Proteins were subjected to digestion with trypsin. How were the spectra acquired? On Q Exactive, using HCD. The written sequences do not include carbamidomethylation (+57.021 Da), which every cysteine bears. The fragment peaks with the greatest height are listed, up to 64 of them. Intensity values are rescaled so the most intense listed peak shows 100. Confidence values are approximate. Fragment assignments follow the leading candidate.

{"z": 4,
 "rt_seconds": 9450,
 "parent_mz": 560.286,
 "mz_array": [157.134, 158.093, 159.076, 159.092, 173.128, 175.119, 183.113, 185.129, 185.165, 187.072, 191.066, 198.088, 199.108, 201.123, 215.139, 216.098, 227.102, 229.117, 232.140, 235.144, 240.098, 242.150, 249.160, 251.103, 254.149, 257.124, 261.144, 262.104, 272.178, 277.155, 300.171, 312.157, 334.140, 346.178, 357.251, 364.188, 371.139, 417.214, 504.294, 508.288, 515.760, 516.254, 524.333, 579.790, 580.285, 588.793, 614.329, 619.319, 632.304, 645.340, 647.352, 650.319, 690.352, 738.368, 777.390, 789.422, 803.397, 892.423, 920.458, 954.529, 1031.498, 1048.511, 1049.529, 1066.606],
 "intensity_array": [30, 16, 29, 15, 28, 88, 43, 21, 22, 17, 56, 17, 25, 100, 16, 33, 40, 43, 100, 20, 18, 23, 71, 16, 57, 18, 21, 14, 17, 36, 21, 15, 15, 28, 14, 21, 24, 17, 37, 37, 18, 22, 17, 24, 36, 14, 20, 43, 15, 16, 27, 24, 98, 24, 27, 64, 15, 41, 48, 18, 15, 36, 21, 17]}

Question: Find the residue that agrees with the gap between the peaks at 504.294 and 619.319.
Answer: The match is aspartate (D): gap 115.025, residue mass 115.027.

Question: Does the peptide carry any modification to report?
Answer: No.

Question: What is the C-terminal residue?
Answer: Arginine (R).

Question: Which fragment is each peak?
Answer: 175.119 [y1] | 504.294 [y4] | 619.319 [y5] | 690.352 [y6] | 789.422 [y7] | 920.458 [y8] | 1048.511 [y9] | 588.793 [y10++] | 645.340 [y11++] | 738.368 [y13++] | 277.155 [b2] | 364.188 [b3] | 650.319 [b6] | 158.093 [y1-NH3] | 1031.498 [y9-NH3] | 515.760 [y9-H2O++] | 516.254 [y9-NH3++] | 579.790 [y10-H2O++] | 580.285 [y10-NH3++] | 346.178 [b3-H2O] | 417.214 [b4-H2O] | 632.304 [b6-H2O] | 249.160 [a2] | 157.134 [internal AL-CO] | 159.076 [internal SA] | 173.128 [internal LS-CO] | 183.113 [internal LS-H2O] | 185.129 [internal AL] | 187.072 [internal DA] | 198.088 [internal SQ-H2O] | 201.123 [internal LS] | 216.098 [internal SQ] | 229.117 [internal LD] | 242.150 [internal QL] | 257.124 [internal QQ]

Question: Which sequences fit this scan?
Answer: YLSASQLDALQQMVADSNKR (prob. 99%)

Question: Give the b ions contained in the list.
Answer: b2, b3 and b6.

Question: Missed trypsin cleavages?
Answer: The missed-cleavage count is 1, with no cut after K19.

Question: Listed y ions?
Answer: y1, y4, y5, y6, y7, y8, y9, y10, y11 and y13.

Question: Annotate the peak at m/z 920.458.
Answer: Identity of m/z 920.458: y8 - the last 8 residues (MVADSNKR), charge 1+.